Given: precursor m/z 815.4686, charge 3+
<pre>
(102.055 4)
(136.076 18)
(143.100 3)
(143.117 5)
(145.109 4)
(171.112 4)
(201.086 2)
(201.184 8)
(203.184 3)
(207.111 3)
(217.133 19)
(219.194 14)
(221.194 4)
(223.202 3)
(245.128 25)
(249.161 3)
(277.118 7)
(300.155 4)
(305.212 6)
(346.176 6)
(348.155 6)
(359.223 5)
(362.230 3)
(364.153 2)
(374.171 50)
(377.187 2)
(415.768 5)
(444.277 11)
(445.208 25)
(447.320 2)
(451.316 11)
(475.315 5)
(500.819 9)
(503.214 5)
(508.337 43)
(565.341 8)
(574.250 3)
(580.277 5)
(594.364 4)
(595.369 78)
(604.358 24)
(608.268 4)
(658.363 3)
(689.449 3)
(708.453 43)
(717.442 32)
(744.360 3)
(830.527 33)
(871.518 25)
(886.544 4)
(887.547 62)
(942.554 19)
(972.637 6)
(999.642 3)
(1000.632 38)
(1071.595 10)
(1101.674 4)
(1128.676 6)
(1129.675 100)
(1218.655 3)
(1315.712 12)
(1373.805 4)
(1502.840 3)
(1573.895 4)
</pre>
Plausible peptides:
- [iTRAQ8plex]-GLELLGIEPFEAYLSGK[iTRAQ8plex] (almost certain, 99%)
Elemental formula: C100[13C]14H182N24[15N]2O32
Mass error: +0.6 ppm
Share of listed intensity explained: 86%
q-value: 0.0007
Source protein: Uncharacterized protein (PHATRDRAFT_48533, B7G7K9)
Precursor neutral mass: 2443.384 Da
Residues the ladder does not order: none
Peak assignments:
<pre>
(102.055 4) [imm. E]
(136.076 18) [imm. Y]
(143.100 3) [?]
(143.117 5) [LG-CO internal]
(145.109 4) [?]
(171.112 4) [LG internal]
(201.086 2) [EA internal]
(201.184 8) [?]
(203.184 3) [?]
(207.111 3) [?]
(217.133 19) [PF-CO internal]
(219.194 14) [?]
(221.194 4) [?]
(223.202 3) [?]
(245.128 25) [PF internal]
(249.161 3) [?]
(277.118 7) [FE internal]
(300.155 4) [GIE internal]
(305.212 6) [cleaved tag]
(346.176 6) [?]
(348.155 6) [FEA internal]
(359.223 5) [?]
(362.230 3) [b1]
(364.153 2) [?]
(374.171 50) [EPF internal]
(377.187 2) [?]
(415.768 5) [?]
(444.277 11) [?]
(445.208 25) [PFEA internal]
(447.320 2) [a2]
(451.316 11) [y1]
(475.315 5) [b2]
(500.819 9) [?]
(503.214 5) [EPFE internal]
(508.337 43) [y2]
(565.341 8) [?]
(574.250 3) [?]
(580.277 5) [?]
(594.364 4) [?]
(595.369 78) [y3]
(604.358 24) [b3]
(608.268 4) [PFEAY internal]
(658.363 3) [y9 2+]
(689.449 3) [a4]
(708.453 43) [y4]
(717.442 32) [b4]
(744.360 3) [?]
(830.527 33) [b5]
(871.518 25) [y5]
(886.544 4) [?]
(887.547 62) [b6]
(942.554 19) [y6]
(972.637 6) [a7]
(999.642 3) [?]
(1000.632 38) [b7]
(1071.595 10) [y7]
(1101.674 4) [a8]
(1128.676 6) [?]
(1129.675 100) [b8]
(1218.655 3) [y8]
(1315.712 12) [y9]
(1373.805 4) [b10]
(1502.840 3) [b11]
(1573.895 4) [?]
</pre>

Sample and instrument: The sample under study is from Phaeodactylum tricornutum. Recorded for this sample: material: cells. Proteins were digested with trypsin. The peptides were measured on LTQ Orbitrap Velos.